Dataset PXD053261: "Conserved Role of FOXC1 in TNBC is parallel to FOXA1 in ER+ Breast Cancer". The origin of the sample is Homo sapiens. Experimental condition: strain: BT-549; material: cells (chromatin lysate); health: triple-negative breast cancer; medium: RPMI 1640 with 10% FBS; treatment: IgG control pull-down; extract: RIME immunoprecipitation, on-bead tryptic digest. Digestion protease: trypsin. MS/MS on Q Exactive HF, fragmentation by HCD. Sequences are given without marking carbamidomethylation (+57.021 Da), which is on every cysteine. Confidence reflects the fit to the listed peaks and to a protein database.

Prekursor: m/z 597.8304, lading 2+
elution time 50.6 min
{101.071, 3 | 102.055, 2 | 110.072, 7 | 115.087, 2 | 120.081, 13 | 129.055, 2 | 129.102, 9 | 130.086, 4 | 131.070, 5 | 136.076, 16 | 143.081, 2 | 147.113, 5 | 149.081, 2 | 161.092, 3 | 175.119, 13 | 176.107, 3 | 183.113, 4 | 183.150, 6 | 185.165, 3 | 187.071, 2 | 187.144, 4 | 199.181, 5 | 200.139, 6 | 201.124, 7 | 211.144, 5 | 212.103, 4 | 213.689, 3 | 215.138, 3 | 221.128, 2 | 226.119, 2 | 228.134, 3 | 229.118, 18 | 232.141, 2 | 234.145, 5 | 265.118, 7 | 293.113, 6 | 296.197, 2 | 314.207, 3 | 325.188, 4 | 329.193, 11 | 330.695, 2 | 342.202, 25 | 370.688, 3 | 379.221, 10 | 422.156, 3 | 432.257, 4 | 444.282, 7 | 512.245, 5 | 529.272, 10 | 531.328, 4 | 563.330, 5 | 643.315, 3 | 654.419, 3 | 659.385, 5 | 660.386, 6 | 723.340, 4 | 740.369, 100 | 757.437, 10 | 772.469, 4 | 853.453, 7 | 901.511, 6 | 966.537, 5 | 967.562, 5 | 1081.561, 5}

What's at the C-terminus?
R, that is, arginine.

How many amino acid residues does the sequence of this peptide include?
Residue count: 10.

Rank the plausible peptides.
1) IDIIPNPQER [confident, 99%]

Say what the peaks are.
{"y6": 740.369, "b3": 342.202, "b2": 229.118, "y1": 175.119, "y4": 529.272, "y7": 853.453, "a2": 201.124, "int. IP-CO": 183.150, "int. IP": 211.144, "y8": 966.537, "y9": 1081.561, "y4-NH3": 512.245, "int. PN": 212.103, "y6-NH3": 723.340, "int. IPN": 325.188, "a3": 314.207, "y5": 643.315, "y6 2+": 370.688, "imm Q": 101.071, "imm E": 102.055, "int. PQ": 226.119}
Further peaks fit a co-eluting peptide: YEELQVTVGR (2+, m/z 597.31): y2 232.141, b2 293.113, b3 422.156, y4 432.257, y5 531.328, y6 659.385, y7 772.469, y8 901.511